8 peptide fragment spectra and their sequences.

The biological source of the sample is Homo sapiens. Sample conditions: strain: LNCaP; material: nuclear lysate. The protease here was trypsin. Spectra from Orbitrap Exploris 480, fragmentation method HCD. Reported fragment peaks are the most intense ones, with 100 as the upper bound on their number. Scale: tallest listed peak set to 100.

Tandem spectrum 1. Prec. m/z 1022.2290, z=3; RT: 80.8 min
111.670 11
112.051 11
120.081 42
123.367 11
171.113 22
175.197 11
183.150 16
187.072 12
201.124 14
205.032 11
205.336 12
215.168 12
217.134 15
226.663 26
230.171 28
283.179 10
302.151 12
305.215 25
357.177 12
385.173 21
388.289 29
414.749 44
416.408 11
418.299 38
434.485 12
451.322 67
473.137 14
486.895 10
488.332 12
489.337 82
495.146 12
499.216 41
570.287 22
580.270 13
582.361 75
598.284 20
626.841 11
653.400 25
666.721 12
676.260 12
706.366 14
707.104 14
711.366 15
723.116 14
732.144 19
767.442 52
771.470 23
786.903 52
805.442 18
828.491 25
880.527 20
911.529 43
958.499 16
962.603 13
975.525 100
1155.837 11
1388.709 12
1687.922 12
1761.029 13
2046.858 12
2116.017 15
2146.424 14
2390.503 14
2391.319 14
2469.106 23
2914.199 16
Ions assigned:
- y1, 451.32
- y2, 582.36
- y3, 653.40
- y4, 767.44
- y5, 880.53
- b1, 418.30
- b2, 489.34
- b5, 771.47
- b6, 828.49
- b7, 975.53
- b7-CH4SO, 911.53
- b7-NH3, 958.50
- int. PTGE, 385.17
- int. PTGEN, 499.22
- int. PTGENV, 598.28
- cleaved tag, 305.22
Assignment: (+304.21)-LAPANGM(+15.99)PTGENVISVAELINAMK(+304.21)
Confidence in the match: 90%
Other contenders: none

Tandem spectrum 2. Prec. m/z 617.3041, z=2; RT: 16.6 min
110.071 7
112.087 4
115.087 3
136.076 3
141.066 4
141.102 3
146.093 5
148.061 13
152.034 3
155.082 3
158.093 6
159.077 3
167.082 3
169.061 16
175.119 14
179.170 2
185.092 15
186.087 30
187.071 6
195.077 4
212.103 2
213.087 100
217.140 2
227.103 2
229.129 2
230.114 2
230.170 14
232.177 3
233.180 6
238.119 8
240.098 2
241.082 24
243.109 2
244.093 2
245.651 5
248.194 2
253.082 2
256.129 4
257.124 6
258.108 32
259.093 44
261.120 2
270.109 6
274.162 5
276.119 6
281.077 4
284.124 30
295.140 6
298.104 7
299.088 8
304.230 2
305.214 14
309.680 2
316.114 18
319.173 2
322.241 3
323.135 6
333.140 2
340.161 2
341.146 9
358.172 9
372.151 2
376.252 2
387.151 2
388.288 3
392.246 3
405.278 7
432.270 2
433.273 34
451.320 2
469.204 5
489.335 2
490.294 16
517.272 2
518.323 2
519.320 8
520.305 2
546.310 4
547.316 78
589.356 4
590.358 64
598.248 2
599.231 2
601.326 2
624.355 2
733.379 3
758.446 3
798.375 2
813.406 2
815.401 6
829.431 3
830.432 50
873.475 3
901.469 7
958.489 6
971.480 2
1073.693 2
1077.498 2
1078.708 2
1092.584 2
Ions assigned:
- y1, 148.06
- y2, 276.12
- y3, 333.14
- b1, 433.27
- b2, 490.29
- b3, 547.32
- b6, 830.43
- b7, 901.47
- b8, 958.49
- y2-H2O, 258.11
- y2-NH3, 259.09
- y3-NH3, 316.11
- y4-NH3, 387.15
- y6-H2O, 598.25
- y6-NH3, 599.23
- b4-NH3, 601.33
- b6-NH3, 813.41
- a1, 405.28
- a3, 519.32
- a7, 873.48
- int. GGA, 186.09
- int. DAG, 244.09
- int. AGQ, 257.12
- int. APD, 284.12
- int. GAPD, 341.15
- int. DAGQ, 372.15
- int. PDAGQ, 469.20
- cleaved tag, 305.21
Assignment: (+304.21)-QGGAPDAGQE
Confidence in the match: 99%
Other contenders: none

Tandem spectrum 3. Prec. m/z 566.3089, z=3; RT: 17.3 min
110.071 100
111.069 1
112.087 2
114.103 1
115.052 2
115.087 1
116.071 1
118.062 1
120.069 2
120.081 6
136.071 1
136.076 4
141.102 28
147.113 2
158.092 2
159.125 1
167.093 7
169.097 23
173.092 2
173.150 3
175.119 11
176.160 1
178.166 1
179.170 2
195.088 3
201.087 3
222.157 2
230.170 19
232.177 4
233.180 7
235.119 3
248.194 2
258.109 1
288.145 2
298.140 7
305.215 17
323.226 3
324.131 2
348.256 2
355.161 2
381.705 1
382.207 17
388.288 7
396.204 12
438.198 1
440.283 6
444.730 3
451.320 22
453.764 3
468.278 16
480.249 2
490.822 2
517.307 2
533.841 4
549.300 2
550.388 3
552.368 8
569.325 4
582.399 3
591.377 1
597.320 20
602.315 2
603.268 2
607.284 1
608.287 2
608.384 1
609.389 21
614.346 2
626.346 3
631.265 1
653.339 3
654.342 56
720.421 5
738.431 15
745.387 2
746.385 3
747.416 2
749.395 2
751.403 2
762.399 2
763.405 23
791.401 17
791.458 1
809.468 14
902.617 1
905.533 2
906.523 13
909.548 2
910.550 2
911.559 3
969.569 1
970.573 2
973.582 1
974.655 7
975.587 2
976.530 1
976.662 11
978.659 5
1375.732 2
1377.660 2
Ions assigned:
- y1, 451.32
- y2, 552.37
- y3, 609.39
- y4, 738.43
- y5, 809.47
- y6, 906.52
- y6²⁺, 453.76
- b1, 468.28
- b2, 597.32
- b3, 654.34
- b4, 791.40
- b4²⁺, 396.20
- b5²⁺, 444.73
- b6²⁺, 480.25
- y3-H2O, 591.38
- y4-H2O, 720.42
- y5-H2O, 791.46
- a1, 440.28
- a2, 569.33
- a3, 626.35
- a4, 763.41
- int. PA-CO, 141.10
- int. GH-CO, 167.09
- int. PA, 169.10
- int. AE-CO, 173.09
- int. GH, 195.09
- int. AE, 201.09
- int. HP, 235.12
- int. AEG, 258.11
- int. PAE, 298.14
- int. EGH, 324.13
- int. PAEG, 355.16
- immonium H, 110.07
- immonium Y, 136.08
- cleaved tag, 305.22
Assignment: (+304.21)-YEGHPAEGTK(+304.21)
Confidence in the match: 99%
Other contenders: none

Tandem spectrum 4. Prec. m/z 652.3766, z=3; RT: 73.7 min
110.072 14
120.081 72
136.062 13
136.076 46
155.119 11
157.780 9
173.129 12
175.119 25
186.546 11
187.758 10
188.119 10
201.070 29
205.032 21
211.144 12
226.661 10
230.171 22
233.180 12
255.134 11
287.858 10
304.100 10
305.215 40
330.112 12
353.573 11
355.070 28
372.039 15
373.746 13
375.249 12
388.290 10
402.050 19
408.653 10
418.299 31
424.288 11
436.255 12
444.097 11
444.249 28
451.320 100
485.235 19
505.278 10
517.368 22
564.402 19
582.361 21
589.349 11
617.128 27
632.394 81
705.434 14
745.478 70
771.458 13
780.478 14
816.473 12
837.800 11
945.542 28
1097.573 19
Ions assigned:
- y1, 451.32
- y2, 564.40
- y4, 780.48
- b1, 418.30
- b2, 517.37
- b3, 632.39
- b4, 745.48
- b6, 945.54
- cleaved tag, 305.22
Assignment: (+304.21)-LVDLPCVMESLK(+304.21)
Confidence in the match: 99%
Other contenders: none

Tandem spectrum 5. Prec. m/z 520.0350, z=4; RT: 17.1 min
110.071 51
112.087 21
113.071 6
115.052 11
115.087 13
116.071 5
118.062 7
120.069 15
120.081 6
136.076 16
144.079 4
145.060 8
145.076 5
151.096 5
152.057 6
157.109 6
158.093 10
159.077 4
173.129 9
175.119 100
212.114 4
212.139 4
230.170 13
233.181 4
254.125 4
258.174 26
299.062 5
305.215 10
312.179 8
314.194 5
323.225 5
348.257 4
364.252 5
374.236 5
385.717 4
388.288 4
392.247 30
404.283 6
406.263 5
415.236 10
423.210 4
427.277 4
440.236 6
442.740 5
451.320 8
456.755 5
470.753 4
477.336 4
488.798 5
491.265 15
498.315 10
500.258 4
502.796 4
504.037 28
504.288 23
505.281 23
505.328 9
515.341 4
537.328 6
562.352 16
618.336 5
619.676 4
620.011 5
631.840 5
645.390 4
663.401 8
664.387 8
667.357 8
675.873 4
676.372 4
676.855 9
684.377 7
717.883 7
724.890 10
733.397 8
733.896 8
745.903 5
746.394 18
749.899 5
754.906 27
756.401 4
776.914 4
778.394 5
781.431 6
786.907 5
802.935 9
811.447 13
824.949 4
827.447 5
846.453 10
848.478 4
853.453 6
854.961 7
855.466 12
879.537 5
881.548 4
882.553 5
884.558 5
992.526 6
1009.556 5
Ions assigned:
- y1, 175.12
- y4, 515.34
- y4²⁺, 258.17
- y8²⁺, 415.24
- y15²⁺, 786.91
- b1, 392.25
- b2, 505.33
- b3, 562.35
- b4, 663.40
- b6, 848.48
- b7²⁺, 502.80
- y1-H2O, 157.11
- y1-NH3, 158.09
- y2-NH3, 314.19
- y3-NH3, 427.28
- y4-NH3, 498.32
- y6-NH3, 684.38
- y8-H2O, 811.45
- y10-CH4SO, 1009.56
- y15-CH4SO²⁺, 754.91
- y15-NH3²⁺, 778.39
- b4-H2O, 645.39
- a1, 364.25
- a2, 477.34
- precursor-CH4SO⁴⁺, 504.04
- immonium R-NH3, 112.09
- cleaved tag, 305.22
- precursor-CH4SO⁴⁺ 13C, 504.29
Assignment: (+304.21)-SIGTANRPM(+15.99)GAGEALRR
Confidence in the match: 99%
Other contenders: none

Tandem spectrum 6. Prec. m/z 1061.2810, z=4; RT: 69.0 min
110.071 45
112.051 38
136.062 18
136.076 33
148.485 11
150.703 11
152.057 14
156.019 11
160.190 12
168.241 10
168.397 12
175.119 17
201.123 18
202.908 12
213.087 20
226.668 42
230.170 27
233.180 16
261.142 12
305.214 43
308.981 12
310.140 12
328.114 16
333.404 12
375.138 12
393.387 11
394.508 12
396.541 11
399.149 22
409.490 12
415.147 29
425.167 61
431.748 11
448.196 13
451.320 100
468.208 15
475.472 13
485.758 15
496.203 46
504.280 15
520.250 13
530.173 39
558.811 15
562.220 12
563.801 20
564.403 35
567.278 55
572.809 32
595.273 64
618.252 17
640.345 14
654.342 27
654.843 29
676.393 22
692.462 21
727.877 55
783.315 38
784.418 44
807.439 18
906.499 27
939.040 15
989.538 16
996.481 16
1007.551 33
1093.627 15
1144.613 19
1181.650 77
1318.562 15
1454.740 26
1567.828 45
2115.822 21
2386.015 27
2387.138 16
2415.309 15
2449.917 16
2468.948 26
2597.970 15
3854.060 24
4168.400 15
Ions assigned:
- y1, 451.32
- y2, 564.40
- y3, 692.46
- y7, 1181.65
- b4, 676.39
- b5, 807.44
- b6, 906.50
- b7, 1007.55
- b8, 1144.61
- b8²⁺, 572.81
- b9²⁺, 654.34
- b10, 1454.74
- b10²⁺, 727.88
- b11, 1567.83
- b11²⁺, 784.42
- b7-H2O, 989.54
- b8-H2O²⁺, 563.80
- int. PPD, 310.14
- int. PDD, 328.11
- int. PDDA, 399.15
- int. PSDD, 415.15
- int. PPDD, 425.17
- int. HYF, 448.20
- int. PPDDA, 496.20
- int. PSDDD, 530.17
- int. PPDDAV, 595.27
- int. PDYNQ, 618.25
- immonium H, 110.07
- immonium Y, 136.08
- cleaved tag, 305.21
- b9²⁺ 13C, 654.84
Assignment: (+304.21)-GTNVMVTHYFLPPDDAVPSDDDLGTVPDYNQLK(+304.21)
Confidence in the match: 90%
Other contenders: none

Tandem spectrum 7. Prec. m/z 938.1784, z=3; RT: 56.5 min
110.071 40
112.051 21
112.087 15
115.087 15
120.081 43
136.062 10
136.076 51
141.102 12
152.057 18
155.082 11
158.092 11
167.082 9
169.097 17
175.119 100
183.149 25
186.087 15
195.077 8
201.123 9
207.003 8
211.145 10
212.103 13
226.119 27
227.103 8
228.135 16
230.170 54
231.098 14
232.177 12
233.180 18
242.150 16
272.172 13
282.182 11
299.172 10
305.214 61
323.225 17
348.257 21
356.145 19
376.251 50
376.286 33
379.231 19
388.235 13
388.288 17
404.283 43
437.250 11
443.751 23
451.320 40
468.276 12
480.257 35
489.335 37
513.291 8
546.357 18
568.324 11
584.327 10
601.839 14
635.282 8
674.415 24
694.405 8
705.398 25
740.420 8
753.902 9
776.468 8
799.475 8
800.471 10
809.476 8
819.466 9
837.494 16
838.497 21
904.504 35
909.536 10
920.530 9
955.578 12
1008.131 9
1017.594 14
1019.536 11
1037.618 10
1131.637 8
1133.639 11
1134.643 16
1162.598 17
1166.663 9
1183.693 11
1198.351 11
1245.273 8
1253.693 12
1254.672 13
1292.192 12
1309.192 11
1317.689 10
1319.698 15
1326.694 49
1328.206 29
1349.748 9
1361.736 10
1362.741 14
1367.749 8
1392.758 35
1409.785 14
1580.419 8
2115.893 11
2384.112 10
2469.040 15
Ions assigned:
- y1, 175.12
- y8, 955.58
- y10, 1183.69
- y12, 1409.79
- y12²⁺, 705.40
- y18²⁺, 1019.54
- y21²⁺, 1162.60
- b1, 376.25
- b2, 489.34
- b3, 546.36
- b4, 674.42
- b6, 904.50
- b7, 1017.59
- b8, 1131.64
- b22²⁺, 1319.70
- y1-NH3, 158.09
- y4-NH3, 513.29
- y5-NH3, 584.33
- y9-NH3, 1037.62
- y10-NH3, 1166.66
- y12-NH3, 1392.76
- y13-NH3²⁺, 753.90
- a1, 348.26
- int. IGQ, 299.17
- int. PEE, 356.15
- immonium R-NH3, 112.09
- cleaved tag, 305.21
Assignment: (+304.21)-AIGQTELNASNPEEVLQLAAQRR
Confidence in the match: 99%
Other contenders: none

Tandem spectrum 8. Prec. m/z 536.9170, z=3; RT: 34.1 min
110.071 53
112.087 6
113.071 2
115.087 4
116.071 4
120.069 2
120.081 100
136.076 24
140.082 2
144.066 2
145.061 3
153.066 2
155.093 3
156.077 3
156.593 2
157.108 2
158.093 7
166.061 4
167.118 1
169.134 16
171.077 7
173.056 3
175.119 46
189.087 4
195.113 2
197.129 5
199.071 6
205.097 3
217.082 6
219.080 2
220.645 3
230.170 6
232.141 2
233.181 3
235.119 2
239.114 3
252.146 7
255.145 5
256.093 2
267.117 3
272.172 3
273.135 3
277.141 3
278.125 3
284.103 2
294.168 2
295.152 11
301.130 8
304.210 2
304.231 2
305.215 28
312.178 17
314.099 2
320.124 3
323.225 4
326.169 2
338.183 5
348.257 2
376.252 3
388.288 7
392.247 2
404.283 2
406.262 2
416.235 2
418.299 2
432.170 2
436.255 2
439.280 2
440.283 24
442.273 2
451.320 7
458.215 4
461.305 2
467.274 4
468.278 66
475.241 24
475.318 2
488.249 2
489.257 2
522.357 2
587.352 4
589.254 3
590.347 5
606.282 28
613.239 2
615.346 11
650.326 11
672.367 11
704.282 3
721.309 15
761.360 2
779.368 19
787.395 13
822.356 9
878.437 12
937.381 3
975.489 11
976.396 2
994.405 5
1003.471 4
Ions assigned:
- y1, 175.12
- y2, 312.18
- y2²⁺, 156.59
- y3, 475.24
- y4, 606.28
- y5, 721.31
- y6, 822.36
- y7, 937.38
- y8, 994.41
- b1, 468.28
- b2, 615.35
- b3, 672.37
- b4, 787.40
- b6, 1003.47
- y1-H2O, 157.11
- y1-NH3, 158.09
- y2-H2O, 294.17
- y2-NH3, 295.15
- y3-NH3, 458.22
- y4-NH3, 589.25
- y5-NH3, 704.28
- y8-H2O, 976.40
- a1, 440.28
- a2, 587.35
- int. GD-CO, 145.06
- int. GD, 173.06
- int. DT-CO, 189.09
- int. DT-H2O, 199.07
- int. FG, 205.10
- int. DT, 217.08
- int. YH-CO, 273.14
- int. YH, 301.13
- int. FGD, 320.12
- int. MYH, 432.17
- immonium H, 110.07
- immonium R-NH3, 112.09
- immonium F, 120.08
- immonium Y, 136.08
- cleaved tag, 305.22
Assignment: (+304.21)-YFGDTDMYHR
Confidence in the match: 99%
Other contenders: none